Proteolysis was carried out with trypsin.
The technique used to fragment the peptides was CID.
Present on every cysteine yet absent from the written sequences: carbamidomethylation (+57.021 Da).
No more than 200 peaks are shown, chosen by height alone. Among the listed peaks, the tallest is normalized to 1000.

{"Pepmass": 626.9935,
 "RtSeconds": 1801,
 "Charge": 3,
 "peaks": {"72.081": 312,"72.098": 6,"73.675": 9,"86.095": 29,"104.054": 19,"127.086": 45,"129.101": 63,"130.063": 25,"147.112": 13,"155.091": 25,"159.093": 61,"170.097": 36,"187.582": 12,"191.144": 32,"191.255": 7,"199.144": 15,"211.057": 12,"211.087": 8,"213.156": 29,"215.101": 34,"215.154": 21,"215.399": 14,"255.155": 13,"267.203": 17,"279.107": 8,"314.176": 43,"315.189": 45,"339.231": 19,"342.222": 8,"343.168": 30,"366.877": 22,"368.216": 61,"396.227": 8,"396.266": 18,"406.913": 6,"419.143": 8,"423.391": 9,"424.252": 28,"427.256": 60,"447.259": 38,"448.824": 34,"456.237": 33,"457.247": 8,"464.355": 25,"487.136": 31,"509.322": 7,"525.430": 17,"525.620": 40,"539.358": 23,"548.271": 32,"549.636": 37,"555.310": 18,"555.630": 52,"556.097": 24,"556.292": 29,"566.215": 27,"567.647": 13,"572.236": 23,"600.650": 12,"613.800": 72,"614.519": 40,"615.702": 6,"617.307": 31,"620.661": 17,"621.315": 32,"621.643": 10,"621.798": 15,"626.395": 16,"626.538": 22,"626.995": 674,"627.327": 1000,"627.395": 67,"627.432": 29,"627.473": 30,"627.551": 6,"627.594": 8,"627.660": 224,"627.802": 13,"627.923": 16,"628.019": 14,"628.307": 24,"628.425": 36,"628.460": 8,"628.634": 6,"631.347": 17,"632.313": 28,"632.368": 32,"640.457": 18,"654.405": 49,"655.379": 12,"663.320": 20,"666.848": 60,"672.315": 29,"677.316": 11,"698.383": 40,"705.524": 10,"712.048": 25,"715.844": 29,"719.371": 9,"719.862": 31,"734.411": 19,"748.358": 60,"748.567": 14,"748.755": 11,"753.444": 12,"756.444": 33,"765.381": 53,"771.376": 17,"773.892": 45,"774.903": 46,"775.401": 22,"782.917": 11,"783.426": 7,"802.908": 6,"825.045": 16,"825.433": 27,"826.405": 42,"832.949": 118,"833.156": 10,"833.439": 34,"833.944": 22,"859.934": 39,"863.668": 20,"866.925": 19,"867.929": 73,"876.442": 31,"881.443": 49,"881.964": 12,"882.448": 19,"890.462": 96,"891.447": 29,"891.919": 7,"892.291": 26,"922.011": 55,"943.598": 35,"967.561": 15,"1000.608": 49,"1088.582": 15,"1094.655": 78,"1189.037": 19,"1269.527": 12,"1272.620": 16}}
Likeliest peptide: none found
Measured neutral mass: 1877.959 Da